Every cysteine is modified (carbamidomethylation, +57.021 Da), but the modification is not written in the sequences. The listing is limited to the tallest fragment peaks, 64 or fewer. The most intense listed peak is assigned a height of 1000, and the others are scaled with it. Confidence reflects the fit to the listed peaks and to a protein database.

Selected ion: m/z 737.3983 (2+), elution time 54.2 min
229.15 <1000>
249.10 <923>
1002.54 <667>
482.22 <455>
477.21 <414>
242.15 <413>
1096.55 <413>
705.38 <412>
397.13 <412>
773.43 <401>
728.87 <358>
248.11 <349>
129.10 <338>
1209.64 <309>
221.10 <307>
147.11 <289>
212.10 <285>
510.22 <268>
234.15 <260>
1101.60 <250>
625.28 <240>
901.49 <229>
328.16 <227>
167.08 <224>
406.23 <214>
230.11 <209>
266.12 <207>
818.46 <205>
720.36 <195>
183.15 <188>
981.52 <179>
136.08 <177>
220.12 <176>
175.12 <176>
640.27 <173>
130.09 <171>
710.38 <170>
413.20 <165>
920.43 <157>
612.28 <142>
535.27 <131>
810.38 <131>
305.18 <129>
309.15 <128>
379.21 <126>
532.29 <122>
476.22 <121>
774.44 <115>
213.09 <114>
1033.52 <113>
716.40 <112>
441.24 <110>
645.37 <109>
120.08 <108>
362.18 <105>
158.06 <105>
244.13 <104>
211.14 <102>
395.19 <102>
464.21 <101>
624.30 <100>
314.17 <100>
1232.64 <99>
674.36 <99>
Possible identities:
1. AGIMVTQGALSAQAR	99%
Mods: none | Formula: C61H108N20O20S | Calculated mass: 1472.7769 Da | Precursor mass error: +3.5 ppm | Matched intensity: 20% | Bonds covered: 9 of 14 | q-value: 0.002 | Residues whose order the peaks leave open: A1-I3, S11-A14
Fragment matches: 175.12 (y1) | 242.15 (b3) | 532.29 (y5) | 645.37 (y6) | 716.40 (y7) | 728.87 (prec-NH3++) | 773.43 (y8) | 901.49 (y9) | 1002.54 (y10) | 1101.60 (y11) | 1232.64 (y12)

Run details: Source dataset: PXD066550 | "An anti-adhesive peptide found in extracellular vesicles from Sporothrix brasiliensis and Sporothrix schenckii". Sample species: Sporothrix sp. Protease: trypsin. Instrument used: Orbitrap Exploris 480. Fragmentation used: HCD.